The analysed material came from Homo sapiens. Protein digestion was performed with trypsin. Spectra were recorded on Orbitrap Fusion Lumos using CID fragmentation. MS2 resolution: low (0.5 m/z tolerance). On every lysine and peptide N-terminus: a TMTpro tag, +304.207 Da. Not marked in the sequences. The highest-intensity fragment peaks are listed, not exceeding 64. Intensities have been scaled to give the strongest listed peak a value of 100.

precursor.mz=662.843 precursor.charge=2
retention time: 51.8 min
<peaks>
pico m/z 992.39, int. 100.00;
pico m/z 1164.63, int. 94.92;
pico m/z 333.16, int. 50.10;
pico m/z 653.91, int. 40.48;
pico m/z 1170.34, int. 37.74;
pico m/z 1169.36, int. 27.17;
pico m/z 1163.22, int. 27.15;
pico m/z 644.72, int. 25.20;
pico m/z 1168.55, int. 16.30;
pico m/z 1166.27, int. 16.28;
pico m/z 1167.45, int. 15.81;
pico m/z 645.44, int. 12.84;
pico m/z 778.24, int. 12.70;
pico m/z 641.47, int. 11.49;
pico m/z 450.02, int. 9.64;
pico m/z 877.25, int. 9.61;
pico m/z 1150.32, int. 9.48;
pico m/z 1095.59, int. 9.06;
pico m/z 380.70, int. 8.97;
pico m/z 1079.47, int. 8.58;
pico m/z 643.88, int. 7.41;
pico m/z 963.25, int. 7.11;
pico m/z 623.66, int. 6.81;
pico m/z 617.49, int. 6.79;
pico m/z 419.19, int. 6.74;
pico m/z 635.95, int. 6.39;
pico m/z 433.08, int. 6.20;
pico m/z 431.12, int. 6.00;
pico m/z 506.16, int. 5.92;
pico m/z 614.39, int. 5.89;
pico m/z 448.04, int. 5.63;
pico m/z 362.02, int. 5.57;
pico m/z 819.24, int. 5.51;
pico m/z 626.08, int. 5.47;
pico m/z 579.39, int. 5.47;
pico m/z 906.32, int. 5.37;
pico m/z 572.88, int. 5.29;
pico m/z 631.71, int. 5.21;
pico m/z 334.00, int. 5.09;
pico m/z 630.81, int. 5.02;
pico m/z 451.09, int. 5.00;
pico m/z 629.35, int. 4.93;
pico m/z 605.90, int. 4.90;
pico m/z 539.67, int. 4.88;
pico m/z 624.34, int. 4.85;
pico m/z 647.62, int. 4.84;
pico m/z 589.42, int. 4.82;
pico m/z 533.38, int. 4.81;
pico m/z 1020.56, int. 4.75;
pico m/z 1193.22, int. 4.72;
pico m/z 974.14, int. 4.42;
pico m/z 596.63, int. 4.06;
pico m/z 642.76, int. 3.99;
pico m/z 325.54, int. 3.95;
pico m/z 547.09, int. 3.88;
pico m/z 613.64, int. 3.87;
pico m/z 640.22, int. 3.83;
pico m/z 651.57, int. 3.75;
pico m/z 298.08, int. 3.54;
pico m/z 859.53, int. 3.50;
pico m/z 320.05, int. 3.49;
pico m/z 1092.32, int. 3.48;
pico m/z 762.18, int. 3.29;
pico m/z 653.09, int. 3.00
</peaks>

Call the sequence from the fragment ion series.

The neutral mass is 1323.671 Da for the 2+ precursor at m/z 662.843.

y ladder, read from the C-terminal end, beginning with water plus a proton (19.018):
y? 333.16: +314.14 = a gap, perhaps Q + W
y? 448.04: +114.88 = D
y? 547.09: +99.05 = V
y? 762.18: +215.09 = a gap, perhaps N + T, or Q + S
y? 819.24: +57.06 = G
y? 906.32: +87.08 = S
y? 963.25: +56.93 = G
Between the last y ion and the whole peptide (MH+): 361.43 = G with the terminal +304.21

b-ion series, N-terminus onward, starting at 1.007 (a proton):
b1 362.02: +361.01 = G with the terminal +304.21
b2 419.19: +57.17 = G
b3 506.16: +86.97 = S
b? 778.24: +272.08 = residues left unassigned
b? 877.25: +99.01 = V
b? 992.39: +115.14 = D
b? 1079.47: +87.08 = S
b? 1150.32: +70.85 = A
End of the b ladder to MH+ - H2O: 156.35 = R

That gives GGSG{215.09}VDSAR; these steps do not settle the rest.

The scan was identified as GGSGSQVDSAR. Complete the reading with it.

215.09 Da is SQ, whose residues add up to 215.091.
Its calculated mass is 1323.670 Da, and the precursor gives 1323.671.

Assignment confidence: almost certain, 99%
Identified fragments: 333.16 [y3] | 448.04 [y4] | 547.09 [y5] | 762.18 [y7] | 819.24 [y8] | 906.32 [y9] | 963.25 [y10] | 362.02 [b1] | 419.19 [b2] | 506.16 [b3] | 778.24 [b6] | 877.25 [b7] | 992.39 [b8] | 1079.47 [b9] | 1150.32 [b10] | 431.12 [y4-NH3] | 653.91 [precursor-H2O²⁺]